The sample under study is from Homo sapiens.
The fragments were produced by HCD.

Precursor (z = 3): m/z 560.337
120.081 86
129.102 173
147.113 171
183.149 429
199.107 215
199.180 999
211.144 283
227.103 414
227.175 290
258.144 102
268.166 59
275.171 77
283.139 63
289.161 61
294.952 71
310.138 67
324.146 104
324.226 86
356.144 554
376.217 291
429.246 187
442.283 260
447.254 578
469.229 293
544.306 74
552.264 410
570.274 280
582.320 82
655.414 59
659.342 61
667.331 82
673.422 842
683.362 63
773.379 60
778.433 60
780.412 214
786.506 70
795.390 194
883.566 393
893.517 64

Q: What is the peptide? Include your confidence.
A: LLPEELTPLILATQK, probability 0.99

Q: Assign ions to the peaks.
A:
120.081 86 n/a
129.102 173 y1-H2O
147.113 171 y1
183.149 429 int LP-CO
199.107 215 int TP
199.180 999 a2
211.144 283 int LP
227.103 414 int PE
227.175 290 b2
258.144 102 y2-NH3
268.166 59 n/a
275.171 77 y2
283.139 63 n/a
289.161 61 n/a
294.952 71 n/a
310.138 67 n/a
324.146 104 n/a
324.226 86 b3
356.144 554 int PEE
376.217 291 y3
429.246 187 y4-H2O
442.283 260 y8²⁺
447.254 578 y4
469.229 293 int LPEE
544.306 74 n/a
552.264 410 n/a
570.274 280 int PEELT
582.320 82 n/a
655.414 59 y6-H2O
659.342 61 n/a
667.331 82 int PEELTP
673.422 842 y6
683.362 63 n/a
773.379 60 n/a
778.433 60 b7-H2O
780.412 214 n/a
786.506 70 y7
795.390 194 n/a
883.566 393 y8
893.517 64 n/a

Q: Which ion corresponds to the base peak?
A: The identity of the m/z 199.180 peak is a2: the first 2 residues (LL), charge 1+, minus CO.

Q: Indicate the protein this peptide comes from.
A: Electron transfer flavoprotein subunit alpha, mitochondrial (ETFA, P13804), residues 87 to 101.

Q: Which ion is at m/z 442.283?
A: Peak m/z 442.283 -> y8²⁺: the last 8 residues (PLILATQK), charge 2+.

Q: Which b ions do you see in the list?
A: b2 and b3.